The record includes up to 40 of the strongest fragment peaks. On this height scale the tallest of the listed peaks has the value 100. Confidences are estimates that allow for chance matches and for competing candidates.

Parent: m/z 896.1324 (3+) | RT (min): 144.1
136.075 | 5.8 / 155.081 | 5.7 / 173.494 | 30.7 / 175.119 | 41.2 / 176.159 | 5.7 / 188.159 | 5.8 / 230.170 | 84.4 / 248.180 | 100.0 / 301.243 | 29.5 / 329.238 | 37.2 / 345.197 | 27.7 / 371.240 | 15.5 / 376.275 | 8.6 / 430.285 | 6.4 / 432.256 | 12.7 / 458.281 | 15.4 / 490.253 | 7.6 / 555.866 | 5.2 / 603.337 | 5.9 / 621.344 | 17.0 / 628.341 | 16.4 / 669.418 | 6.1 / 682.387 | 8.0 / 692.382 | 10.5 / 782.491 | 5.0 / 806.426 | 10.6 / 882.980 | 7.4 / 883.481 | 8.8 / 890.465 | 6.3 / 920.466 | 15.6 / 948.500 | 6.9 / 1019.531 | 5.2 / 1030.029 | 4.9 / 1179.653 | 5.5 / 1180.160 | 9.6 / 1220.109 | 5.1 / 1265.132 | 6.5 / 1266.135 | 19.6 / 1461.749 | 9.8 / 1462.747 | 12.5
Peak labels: y1 = 175.119; y4 = 432.256; y10-NH3++ = 682.387; precursor-NH3+++ = 890.465; intact tag = 230.170
First choice: (tmt)-GLSEETTEETLK(tmt)ESFDGSIR
Estimated probability: 0.60

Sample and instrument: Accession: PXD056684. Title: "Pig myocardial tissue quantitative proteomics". Sample source (organism): Sus scrofa domesticus. Sample conditions: strain: Large White; material: myocardial tissue. Protease for the digest: trypsin. Instrument: Orbitrap Fusion (fragmentation by HCD).